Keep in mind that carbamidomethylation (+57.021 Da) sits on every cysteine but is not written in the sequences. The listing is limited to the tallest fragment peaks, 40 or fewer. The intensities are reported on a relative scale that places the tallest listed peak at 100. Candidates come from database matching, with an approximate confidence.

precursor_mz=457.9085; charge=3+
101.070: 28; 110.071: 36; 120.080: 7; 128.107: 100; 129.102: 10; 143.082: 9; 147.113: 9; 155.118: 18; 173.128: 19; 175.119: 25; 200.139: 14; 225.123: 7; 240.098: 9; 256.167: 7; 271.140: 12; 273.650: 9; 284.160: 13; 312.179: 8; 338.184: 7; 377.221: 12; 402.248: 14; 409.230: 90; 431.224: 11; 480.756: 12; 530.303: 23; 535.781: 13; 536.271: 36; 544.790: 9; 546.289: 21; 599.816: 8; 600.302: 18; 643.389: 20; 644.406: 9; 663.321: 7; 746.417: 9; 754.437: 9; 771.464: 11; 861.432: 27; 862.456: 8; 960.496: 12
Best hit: (ac)-LQQVDSLHPHR [firm]
Modified residues: acetylation on the N-terminus
Molecular formula: C59H94N20O18
Calculated mass: 1370.7055 Da
Intensity explained: 69%
Bonds covered: 8 of 10
From protein: Cytochrome P450 11B1, mitochondrial (CYP11B1, P15538)
Residues: 100-110
Residues whose order the peaks leave open: L1-Q2, S6-L7
Explained peaks: imm(Q) at 101.070, imm(H) at 110.071, a1 at 128.107, y1 at 175.119, a2 at 256.167, y4++ at 273.650, b2 at 284.160, y2 at 312.179, int. SLH at 338.184, y3 at 409.230, y7++ at 431.224, y8++ at 480.756, y9-H2O++ at 535.781, y9-NH3++ at 536.271, y9++ at 544.790, y4 at 546.289, y10-H2O++ at 599.816, y10-NH3++ at 600.302, y6 at 746.417, y7 at 861.432, y8 at 960.496

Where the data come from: The material is from Homo sapiens. The proteins had been digested by trypsin. Frag. method: HCD.